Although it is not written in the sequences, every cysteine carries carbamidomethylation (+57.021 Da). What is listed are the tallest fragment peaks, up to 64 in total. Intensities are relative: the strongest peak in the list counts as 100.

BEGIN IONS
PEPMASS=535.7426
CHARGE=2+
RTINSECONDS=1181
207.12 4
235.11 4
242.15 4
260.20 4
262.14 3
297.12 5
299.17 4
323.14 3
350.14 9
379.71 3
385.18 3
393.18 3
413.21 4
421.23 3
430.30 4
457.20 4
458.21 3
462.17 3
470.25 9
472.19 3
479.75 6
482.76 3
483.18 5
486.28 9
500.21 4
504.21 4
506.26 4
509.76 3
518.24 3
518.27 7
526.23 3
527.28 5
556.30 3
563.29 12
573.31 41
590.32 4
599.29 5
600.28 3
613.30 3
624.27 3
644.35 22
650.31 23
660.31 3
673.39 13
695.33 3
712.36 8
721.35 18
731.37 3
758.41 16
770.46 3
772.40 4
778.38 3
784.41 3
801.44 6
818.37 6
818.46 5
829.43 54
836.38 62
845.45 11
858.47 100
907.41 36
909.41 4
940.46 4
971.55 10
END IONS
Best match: YADASGMLDK
ID confidence: very strong, 99%
Alternatives: n/a
Mods: none
Elemental formula: C45H71N11O17S
Calculated monoisotopic mass: 1069.4750 Da
Matched intensity: 28%
Cleavages seen: 7 of 9
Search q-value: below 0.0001
Measured neutral mass: 1069.471 Da
Fragment matches:
* 262.14 = y2+ +DK
* 506.26 = y4+ +ML
* 563.29 = y5+ +G
* 650.31 = y6+ +S
* 721.35 = y7+ +A
* 836.38 = y8+ +D
* 907.41 = y9+ +A
* 235.11 = b2+ +YA
* 350.14 = b3+ +D
* 818.37 = y8-H2O+
Further peaks fit a co-eluting peptide: VIGQNEAVLK, 2+, precursor 535.81. Ions: y4+ 430.30, y6+ 673.39, b7+ 712.36, y8+ 858.47, y9+ 971.55

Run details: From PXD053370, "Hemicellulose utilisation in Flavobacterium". Species: Flavobacterium sp. F52. Experimental condition: material: whole cells; medium: minimal A medium with glucose. Proteins were proteolysed with trypsin. The data come from Orbitrap Fusion.